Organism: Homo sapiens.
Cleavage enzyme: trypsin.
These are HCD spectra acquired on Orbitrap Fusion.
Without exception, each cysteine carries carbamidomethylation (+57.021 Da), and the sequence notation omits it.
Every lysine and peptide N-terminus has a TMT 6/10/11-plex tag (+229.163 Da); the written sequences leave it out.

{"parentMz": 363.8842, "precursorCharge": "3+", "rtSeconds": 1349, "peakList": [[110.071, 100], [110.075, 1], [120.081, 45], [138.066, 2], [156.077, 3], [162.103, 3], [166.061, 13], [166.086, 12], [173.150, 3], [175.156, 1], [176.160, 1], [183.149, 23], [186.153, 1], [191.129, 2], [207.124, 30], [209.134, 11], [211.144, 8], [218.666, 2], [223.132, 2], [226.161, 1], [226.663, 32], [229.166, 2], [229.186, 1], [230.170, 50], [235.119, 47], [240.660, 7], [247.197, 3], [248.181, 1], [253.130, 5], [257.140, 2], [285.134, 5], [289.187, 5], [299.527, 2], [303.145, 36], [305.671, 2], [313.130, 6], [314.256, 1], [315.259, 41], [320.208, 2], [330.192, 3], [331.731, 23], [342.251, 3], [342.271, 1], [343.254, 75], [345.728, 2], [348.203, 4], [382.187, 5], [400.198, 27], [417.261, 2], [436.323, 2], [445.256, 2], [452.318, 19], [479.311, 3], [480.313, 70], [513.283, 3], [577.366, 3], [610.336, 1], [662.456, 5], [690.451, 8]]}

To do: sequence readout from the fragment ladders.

Precursor m/z 363.8842 at 3+ works out to 1088.631 Da neutral mass.

y ions, from the C-terminus, starting at water plus a proton (19.018):
y1 166.086: +147.068 = F
y2 303.145: +137.059 = H
y3 400.198: +97.053 = P
y4 513.283: +113.085 = L/I
y5 610.336: +97.053 = P
Mass difference, last y ion to MH+: 479.30 = perhaps H + L/I, after taking off the terminal +229.16 (order unknown)

Beginning at a proton (1.007), read the b ions from the N-terminus:
b1 343.254: +342.247 = L/I with the terminal +229.16
b2 480.313: +137.059 = H
b3 577.366: +97.053 = P
b4 690.451: +113.085 = L/I
Difference between MH+ less water and the last b ion: 381.18 = residues left unassigned

For the matched peptide, LHPLPHF, the calculated mass is 1088.633 Da. Telling L from I takes more than these masses.

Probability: 99%
Annotated peaks: imm. H 110.071, imm. F 120.081, y1+ 166.086, int PL-CO 183.149, int HP-CO 207.124, int PL 211.144, intact tag 230.170, int HP 235.119, b2++ 240.660, y2-H2O+ 285.134, b3++ 289.187, y2+ 303.145, y5++ 305.671, a1+ 315.259, b1+ 343.254, b4++ 345.728, int HPL 348.203, y3-H2O+ 382.187, y3+ 400.198, int HPLP 445.256, a2+ 452.318, b2+ 480.313, y4+ 513.283, b3+ 577.366, y5+ 610.336, a4+ 662.456, b4+ 690.451